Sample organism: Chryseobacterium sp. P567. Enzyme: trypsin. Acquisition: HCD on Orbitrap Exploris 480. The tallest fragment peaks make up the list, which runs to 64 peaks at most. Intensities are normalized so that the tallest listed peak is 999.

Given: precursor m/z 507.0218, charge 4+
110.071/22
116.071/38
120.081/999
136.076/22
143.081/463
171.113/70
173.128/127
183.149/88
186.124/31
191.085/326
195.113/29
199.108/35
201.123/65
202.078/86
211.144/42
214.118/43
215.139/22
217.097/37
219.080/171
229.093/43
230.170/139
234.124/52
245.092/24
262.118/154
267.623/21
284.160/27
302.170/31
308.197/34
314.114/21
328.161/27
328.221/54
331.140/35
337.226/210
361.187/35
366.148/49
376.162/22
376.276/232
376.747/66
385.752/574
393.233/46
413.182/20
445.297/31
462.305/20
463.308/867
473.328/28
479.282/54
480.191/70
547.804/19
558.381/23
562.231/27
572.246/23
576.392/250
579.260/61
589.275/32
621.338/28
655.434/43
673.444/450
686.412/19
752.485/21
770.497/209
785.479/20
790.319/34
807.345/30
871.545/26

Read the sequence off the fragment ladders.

At charge 4+, a precursor m/z of 507.0218 gives a neutral mass of 2024.058 Da.

The y series is read from the C-terminus and starts from water plus a proton (19.018):
y1 376.276: +357.258 = K(+229.16)
y2 463.308: +87.032 = S
y3 576.392: +113.084 = L/I
y4 673.444: +97.052 = P
y5 770.497: +97.053 = P
y6 871.545: +101.048 = T
Gap between the last y ion and the whole peptide (MH+): 1153.52 = a stretch that the mass alone does not identify

b series read N-terminus first; origin at a proton (1.007):
b2 219.080: +218.073 = a gap (could be A + M(+15.99), or M + S, in either order)
b3 366.148: +147.068 = F
b4 480.191: +114.043 = N
b5 579.260: +99.069 = V
b7 807.345: +228.085 = a gap (could be M + P, or N + N, in either order)

From b 807.345, y 871.545 and the neutral mass: 347.18 = a stretch that the mass alone does not identify

Reading, N- to C-terminus: [gap 218.073]FNV[gap 228.085][gap 347.18]TPPLSK(tmt) (unresolved stretches are given as masses). Leu and Ile weigh the same, so both are written L.

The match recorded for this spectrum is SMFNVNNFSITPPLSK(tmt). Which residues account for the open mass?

Gap 218.073 -> SM (218.073)
Gap 228.085 -> NN (228.086)
Gap 347.18 -> FSI (347.185)
Calculated mass 2024.060 Da; observed 2024.058 Da.

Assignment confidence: very strong
Explained peaks:
120.081  Imm-F
463.308  y2
385.752  y5²⁺
673.444  y4
191.085  a2
576.392  y3
376.276  y1
337.226  y4²⁺
770.497  y5
219.080  b2
262.118  internal FN
230.170  whole tag
173.128  internal SI-CO
183.149  internal PL-CO
171.113  internal TP-CO
480.191  b4
376.747  y5-H2O²⁺
201.123  internal SI
579.260  b5
328.221  y4-H2O²⁺
234.124  internal FN-CO
366.148  b3
229.093  internal NN
214.118  internal NV
655.434  y4-H2O
211.144  internal PL
361.187  internal FNV
199.108  internal TP
308.197  internal PPL
790.319  b7-NH3
445.297  y2-H2O
302.170  internal SIT
186.124  internal NV-CO
807.345  b7
195.113  internal PP
328.161  internal NVN
562.231  b5-NH3
284.160  internal SIT-H2O
871.545  y6
558.381  y3-H2O
215.139  internal IT
376.162  internal NNF
752.485  y5-H2O